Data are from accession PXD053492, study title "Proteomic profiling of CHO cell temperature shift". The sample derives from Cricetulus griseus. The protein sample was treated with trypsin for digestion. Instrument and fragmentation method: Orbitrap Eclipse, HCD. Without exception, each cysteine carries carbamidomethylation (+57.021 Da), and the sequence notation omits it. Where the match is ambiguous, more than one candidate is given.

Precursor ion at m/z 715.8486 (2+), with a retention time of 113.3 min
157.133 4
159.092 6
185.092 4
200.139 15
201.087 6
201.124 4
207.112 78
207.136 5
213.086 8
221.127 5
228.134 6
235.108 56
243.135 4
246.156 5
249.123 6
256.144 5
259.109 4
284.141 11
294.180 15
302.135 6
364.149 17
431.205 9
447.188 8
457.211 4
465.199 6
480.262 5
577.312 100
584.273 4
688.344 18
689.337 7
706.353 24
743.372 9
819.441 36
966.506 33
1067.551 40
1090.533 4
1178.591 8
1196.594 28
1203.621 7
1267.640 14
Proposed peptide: YAETFLEPWFK
Conf.: high
Mods: none; Chemical formula: C72H95N13O18; Calculated monoisotopic mass: 1429.6918 Da; Precursor mass error: -6.4 ppm; Backbone bonds with an ion: 9 of 10; Precursor neutral mass: 1429.683 Da; Order taken from the database: F10-K11
Identified fragments:
157.133 4 ?
159.092 6 W immonium
185.092 4 ?
200.139 15 ?
201.087 6 internal AE
201.124 4 ?
207.112 78 a2
207.136 5 ?
213.086 8 ?
221.127 5 internal TF-CO
228.134 6 ?
235.108 56 b2
243.135 4 internal LE
246.156 5 ?
249.123 6 internal TF
256.144 5 internal PW-CO
259.109 4 ?
284.141 11 internal PW
294.180 15 y2
302.135 6 internal AET
364.149 17 b3
431.205 9 internal PWF
447.188 8 b4-H2O
457.211 4 ?
465.199 6 b4
480.262 5 y3
577.312 100 y4
584.273 4 ?
688.344 18 y5-H2O
689.337 7 ?
706.353 24 y5
743.372 9 ?
819.441 36 y6
966.506 33 y7
1067.551 40 y8
1090.533 4 ?
1178.591 8 y9-H2O
1196.594 28 y9
1203.621 7 ?
1267.640 14 y10